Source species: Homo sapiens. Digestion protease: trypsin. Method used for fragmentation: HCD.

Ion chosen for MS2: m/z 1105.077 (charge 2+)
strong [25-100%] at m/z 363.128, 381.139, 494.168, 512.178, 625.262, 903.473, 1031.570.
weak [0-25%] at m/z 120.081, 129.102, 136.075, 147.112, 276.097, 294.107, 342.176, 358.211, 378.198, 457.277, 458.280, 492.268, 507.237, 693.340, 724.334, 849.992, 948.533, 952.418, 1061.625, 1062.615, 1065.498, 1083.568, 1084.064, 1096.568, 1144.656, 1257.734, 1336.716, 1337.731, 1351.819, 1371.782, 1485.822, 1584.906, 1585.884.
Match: [+43.0058]-SYSMIVNNLLKPISVEGSSK - 0.99
Modified residues: carbamylation on the N-terminus | Molecular formula: C96H161N25O32S | Calculated mass: 2208.1460 Da | Intensity explained: 77% | Cleavages seen: 14 of 19 | Source protein: Calcyclin-binding protein (CACYBP, Q9HB71) | Location: 124-143 | Species: Homo sapiens | Precursor neutral mass: 2208.139 Da | Order not fixed by the main ion series: S1-Y2, P12-I13, S14-V15, G17-S19
What each peak is: y1 = 147.11 | y4 = 378.20 | y5 = 507.24 | y7 = 693.34 | y9 = 903.47 | y10 = 1031.57 | y11 = 1144.66 | y12 = 1257.73 | y13 = 1371.78 | y14 = 1485.82 | y15 = 1584.91 | b2 = 294.11 | b3 = 381.14 | b4 = 512.18 | b5 = 625.26 | b6 = 724.33 | b8 = 952.42 | b9 = 1065.50 | y1-H2O = 129.10 | b2-H2O = 276.10 | b3-H2O = 363.13 | b4-H2O = 494.17 | p-NH3²⁺ = 1096.57 | int(NNL) = 342.18 | imm(Y) = 136.08